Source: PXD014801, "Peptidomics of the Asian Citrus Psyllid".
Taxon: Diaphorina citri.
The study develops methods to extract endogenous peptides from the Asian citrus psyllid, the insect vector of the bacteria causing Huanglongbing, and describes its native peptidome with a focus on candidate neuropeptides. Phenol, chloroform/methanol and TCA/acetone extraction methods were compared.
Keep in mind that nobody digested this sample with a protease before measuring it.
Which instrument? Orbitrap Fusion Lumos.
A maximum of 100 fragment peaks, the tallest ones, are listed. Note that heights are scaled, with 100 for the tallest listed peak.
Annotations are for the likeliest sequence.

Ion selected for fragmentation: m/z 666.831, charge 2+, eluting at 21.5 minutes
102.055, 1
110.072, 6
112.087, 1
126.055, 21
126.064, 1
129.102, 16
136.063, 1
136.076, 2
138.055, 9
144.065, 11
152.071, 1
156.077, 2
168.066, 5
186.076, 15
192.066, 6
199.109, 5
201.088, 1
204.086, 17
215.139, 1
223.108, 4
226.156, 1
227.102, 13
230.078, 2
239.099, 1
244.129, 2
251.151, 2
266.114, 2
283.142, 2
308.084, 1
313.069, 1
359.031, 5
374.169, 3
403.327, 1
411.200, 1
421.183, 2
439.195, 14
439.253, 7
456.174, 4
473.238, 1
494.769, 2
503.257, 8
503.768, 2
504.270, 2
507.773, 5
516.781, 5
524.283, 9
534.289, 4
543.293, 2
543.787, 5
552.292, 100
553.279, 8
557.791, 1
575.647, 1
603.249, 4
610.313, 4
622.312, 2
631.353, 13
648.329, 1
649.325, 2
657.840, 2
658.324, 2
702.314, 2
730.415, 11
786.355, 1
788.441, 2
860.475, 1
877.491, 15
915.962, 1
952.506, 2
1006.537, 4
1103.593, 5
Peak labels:
503.257: y4+
631.353: y5+
730.415: y6+
877.491: y7+
439.253: y7++
1006.537: y8+
503.768: y8++
1103.593: y9+
552.292: y9++
230.078: b3+
456.174: b5+
603.249: b6+
702.314: b7+
557.791: b10++
622.312: b11++
201.088: y2-H2O+
860.475: y7-NH3+
494.769: y8-H2O++
543.293: y9-H2O++
543.787: y9-NH3++
658.324: prec-NH3++
199.109: PE-CO internal
227.102: PE internal
473.238: PEFV internal
102.055: imm. E
112.087: imm. R-NH3
ID: GGDPEFVKRQEA
Estimated confidence: very high
Lower-ranked matches: none
Modifications: none
Molecular formula: C57H89N17O20
Calculated mass: 1331.6470 Da
Matched intensity: 51%
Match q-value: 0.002
Source protein: Troponin T isoform X4 (LOC103514096, A0A3Q0J8A6)
Organism: Diaphorina citri
Precursor neutral mass: 1331.647 Da
Stretches of unproven order: G1-D3, R9-Q10